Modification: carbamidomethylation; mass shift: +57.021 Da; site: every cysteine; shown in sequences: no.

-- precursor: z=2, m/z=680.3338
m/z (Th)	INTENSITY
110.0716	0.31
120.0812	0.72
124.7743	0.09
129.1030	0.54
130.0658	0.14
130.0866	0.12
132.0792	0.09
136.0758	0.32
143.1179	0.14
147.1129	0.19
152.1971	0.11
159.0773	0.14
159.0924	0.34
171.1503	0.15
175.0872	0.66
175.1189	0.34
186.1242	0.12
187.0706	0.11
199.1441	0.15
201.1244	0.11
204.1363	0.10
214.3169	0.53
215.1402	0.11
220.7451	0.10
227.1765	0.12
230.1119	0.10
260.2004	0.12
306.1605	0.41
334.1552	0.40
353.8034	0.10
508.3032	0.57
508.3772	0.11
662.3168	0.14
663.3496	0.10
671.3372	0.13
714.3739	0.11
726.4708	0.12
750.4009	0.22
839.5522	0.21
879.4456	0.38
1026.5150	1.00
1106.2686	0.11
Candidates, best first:
- FWFENQPHVR: secure
Mods: none
Formula: C65H86N18O15
Calculated mass: 1358.6520 Da
Matched intensity: 46%
From protein: Transmembrane protein 182 (tmem182a, Q5CZV0)
Species: Danio rerio
Neutral mass: 1358.653 Da
Ions assigned:
1026.5150	y8
120.0812	immonium F
508.3032	y4
306.1605	a2
334.1552	b2
879.4456	y7
159.0924	immonium W
175.1189	y1
110.0716	immonium H
750.4009	y6

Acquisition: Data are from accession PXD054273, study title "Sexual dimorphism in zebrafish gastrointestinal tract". Species: Danio rerio. Conditions of this sample: material: gastrointestinal tract. Protein digestion was performed with trypsin. Spectra were acquired by HCD fragmentation; the instrument was Q Exactive HF.